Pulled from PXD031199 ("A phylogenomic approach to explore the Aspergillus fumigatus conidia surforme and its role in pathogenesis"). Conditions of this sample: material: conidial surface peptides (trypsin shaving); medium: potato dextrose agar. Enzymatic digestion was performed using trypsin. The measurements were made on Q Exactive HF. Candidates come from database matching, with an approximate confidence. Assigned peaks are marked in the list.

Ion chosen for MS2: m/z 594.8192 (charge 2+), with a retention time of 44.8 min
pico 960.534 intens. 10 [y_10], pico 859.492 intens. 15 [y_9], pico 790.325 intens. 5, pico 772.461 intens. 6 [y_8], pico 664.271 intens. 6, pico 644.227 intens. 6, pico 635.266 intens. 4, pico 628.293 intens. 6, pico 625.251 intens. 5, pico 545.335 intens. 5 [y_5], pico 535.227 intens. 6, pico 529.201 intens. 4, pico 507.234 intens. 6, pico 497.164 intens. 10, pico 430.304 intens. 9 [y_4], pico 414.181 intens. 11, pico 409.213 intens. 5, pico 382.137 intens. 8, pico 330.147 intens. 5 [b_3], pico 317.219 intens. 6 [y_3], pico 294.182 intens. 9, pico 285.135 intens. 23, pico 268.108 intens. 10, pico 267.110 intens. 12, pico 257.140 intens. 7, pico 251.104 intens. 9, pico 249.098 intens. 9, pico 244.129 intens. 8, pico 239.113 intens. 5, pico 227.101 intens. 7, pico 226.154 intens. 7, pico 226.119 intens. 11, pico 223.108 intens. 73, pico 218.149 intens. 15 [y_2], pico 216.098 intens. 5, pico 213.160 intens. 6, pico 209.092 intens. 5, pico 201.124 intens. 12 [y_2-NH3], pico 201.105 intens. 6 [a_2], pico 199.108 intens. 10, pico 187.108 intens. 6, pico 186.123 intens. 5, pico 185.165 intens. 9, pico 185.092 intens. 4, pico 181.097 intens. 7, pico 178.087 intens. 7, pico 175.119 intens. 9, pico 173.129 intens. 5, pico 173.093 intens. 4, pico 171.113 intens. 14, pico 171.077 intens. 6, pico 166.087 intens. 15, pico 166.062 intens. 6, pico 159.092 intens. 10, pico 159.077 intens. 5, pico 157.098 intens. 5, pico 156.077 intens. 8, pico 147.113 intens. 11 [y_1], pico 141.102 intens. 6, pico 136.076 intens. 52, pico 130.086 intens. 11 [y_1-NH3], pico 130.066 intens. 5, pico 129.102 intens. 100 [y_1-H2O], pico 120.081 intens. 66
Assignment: MPTSGAVDLVAK
Estimated probability: 90%
Next best: none in contention
Elemental formula: C51H89N13O17S
Error: +1.5 ppm
Intensity explained: 28%
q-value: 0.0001
Cleavage: one end was not made by the enzyme